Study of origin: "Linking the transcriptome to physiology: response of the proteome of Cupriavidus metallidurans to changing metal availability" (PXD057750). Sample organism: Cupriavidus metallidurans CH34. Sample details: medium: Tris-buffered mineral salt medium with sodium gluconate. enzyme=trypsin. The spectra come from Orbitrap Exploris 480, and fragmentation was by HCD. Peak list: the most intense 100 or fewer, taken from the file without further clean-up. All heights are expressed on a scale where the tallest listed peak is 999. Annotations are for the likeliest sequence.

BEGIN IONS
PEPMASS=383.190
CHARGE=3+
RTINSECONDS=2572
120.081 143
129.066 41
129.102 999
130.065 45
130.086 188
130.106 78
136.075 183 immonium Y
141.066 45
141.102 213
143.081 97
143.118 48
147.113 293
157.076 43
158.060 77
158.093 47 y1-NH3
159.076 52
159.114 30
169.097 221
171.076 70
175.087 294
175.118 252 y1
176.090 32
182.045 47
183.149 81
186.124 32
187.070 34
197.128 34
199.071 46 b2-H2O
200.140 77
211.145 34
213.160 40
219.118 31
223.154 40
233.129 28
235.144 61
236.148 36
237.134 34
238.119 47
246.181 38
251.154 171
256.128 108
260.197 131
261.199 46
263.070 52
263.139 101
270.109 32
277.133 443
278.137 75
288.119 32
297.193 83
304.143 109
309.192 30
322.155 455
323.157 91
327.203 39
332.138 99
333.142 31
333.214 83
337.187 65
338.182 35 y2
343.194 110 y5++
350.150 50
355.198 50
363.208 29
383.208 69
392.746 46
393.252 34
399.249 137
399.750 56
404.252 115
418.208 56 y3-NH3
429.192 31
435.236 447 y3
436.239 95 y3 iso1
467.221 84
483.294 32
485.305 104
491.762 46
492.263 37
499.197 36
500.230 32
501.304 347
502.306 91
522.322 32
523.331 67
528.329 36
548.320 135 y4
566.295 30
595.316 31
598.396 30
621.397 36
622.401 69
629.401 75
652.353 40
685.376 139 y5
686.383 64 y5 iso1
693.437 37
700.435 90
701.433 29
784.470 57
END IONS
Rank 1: TDM(+15.99)VHIPYR (very high)
Mods: oxidation on M3
Molecular formula: C50H78N14O15S
Matched intensity: 17%
Bond coverage: 5 of 8
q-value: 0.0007
From protein: Extra-cytoplasmic Solute Receptor (bug, Q1LP56)
Location: 210-218
Residues the ladder does not order: T1-V4